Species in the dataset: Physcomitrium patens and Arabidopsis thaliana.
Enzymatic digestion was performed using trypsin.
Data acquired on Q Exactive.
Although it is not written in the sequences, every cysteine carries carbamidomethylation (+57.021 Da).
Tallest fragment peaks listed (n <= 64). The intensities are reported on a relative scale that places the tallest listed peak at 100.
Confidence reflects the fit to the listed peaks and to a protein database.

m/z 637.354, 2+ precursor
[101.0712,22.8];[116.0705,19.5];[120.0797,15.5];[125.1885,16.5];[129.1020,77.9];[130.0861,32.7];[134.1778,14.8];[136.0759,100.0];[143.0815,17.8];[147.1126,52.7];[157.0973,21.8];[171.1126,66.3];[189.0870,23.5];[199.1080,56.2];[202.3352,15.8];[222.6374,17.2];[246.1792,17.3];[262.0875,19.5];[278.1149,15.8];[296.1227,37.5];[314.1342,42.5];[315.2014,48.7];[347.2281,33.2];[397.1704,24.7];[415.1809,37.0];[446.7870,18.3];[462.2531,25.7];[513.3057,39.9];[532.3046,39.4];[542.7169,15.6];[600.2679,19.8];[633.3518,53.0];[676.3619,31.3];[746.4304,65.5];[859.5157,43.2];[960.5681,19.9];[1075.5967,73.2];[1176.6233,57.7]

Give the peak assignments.
y1 +K at 147.1126, y3 +SL at 347.2281, y5 +GQ at 532.3046, y6 +T at 633.3518, y7 +L at 746.4304, y8 +L at 859.5157, y9 +T at 960.5681, y10 +D at 1075.5967, b2 +PT at 199.1080, b3 +D at 314.1342, b4 +T at 415.1809, y1-18 at 129.1020, y1-17 at 130.0861, b3-18 at 296.1227, b4-18 at 397.1704, a2 at 171.1126, imm Q at 101.0712

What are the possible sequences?
PTDTLLTGQSLK
Certainty: 99%
Lower-ranked matches: nothing close

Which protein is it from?
EP1-like glycoprotein 2 (At1g78830, Q9ZVA2, Arabidopsis thaliana), residues 165 to 176; the same sequence is also encoded elsewhere (other genes: 3).

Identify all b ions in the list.
b2, b3 and b4.

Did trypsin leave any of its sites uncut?
It has none.